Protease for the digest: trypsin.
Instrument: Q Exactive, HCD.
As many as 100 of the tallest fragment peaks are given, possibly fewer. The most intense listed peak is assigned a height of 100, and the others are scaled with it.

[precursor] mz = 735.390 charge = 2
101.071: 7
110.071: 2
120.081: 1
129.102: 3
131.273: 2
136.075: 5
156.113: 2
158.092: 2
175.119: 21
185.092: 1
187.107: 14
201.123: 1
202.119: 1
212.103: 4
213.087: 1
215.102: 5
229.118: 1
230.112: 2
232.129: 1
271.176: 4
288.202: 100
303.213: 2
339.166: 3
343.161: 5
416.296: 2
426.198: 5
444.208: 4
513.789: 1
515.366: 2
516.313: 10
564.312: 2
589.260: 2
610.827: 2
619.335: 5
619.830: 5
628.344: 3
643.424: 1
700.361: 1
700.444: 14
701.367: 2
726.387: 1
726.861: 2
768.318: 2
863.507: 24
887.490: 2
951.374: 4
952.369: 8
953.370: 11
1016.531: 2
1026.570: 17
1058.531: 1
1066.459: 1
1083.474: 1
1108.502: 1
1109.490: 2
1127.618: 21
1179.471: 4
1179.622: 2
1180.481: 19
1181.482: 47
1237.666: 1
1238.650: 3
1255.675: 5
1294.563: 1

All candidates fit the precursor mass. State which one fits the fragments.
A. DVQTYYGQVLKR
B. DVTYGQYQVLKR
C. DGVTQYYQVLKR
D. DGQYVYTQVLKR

A. Matched b and y ions by option: 16 for A, 8 for B, 5 for C and 5 for D.

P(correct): 0.99
Annotated peaks: 863.507 (y7+), 175.119 (y1+), 1127.618 (y9+), 1026.570 (y8+), 700.444 (y6+), 187.107 (a2+), 101.071 (immonium Q), 619.830 (y10-NH3++), 1255.675 (y10+), 343.161 (b3+), 215.102 (b2+), 426.198 (b4-H2O+), 136.075 (immonium Y), 619.335 (y10-H2O++), 444.208 (b4+), 1238.650 (y10-NH3+), 628.344 (y10++), 158.092 (y1-NH3+), 515.366 (y4+), 416.296 (y3+), 303.213 (y2+), 589.260 (b5-H2O+), 564.312 (y9++), 643.424 (y5+), 513.789 (y8++), 1237.666 (y10-H2O+), 726.387 (precursor-H2O++)